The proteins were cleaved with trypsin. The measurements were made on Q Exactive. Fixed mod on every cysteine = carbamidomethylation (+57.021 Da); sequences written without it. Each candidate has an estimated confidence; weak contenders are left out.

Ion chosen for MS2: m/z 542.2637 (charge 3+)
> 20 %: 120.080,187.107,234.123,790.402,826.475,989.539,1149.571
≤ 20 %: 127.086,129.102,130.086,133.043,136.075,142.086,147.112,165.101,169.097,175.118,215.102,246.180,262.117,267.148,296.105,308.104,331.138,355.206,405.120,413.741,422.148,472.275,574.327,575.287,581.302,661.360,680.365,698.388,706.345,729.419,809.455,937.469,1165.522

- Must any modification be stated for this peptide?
  No, there is none to report.

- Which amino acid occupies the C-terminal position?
  Lysine (K).

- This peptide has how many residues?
  13 residues in total.

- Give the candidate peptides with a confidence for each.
  DVNFCYPTRPEVK (prob. 0.99)

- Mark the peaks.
  a2 at 187.11, y7 at 826.48, imm. F at 120.08, y8 at 989.54, y9 at 1149.57, internal NF-CO at 234.12, imm. Y at 136.08, internal NFC at 422.15, b2 at 215.10, y1 at 147.11, y1-H2O at 129.10, internal PTRPE at 581.30, y7++ at 413.74, internal NF at 262.12, y2 at 246.18, imm. C(cam) at 133.04, y7-NH3 at 809.46, y1-NH3 at 130.09, y4 at 472.28, internal PTR at 355.21, internal FC at 308.10, y9++ at 575.29, y6 at 729.42, internal PTRPEV at 680.37

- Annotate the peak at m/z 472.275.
  The identity of the m/z 472.275 peak is y4: the last 4 residues (PEVK), charge 1+.

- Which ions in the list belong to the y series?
  y1, y2, y4, y6, y7, y8 and y9.

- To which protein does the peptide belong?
  ABCB1 (MEDL_34698, A0A8S3SN35), residues 864 to 876; it is shared, with other genes numbering 1.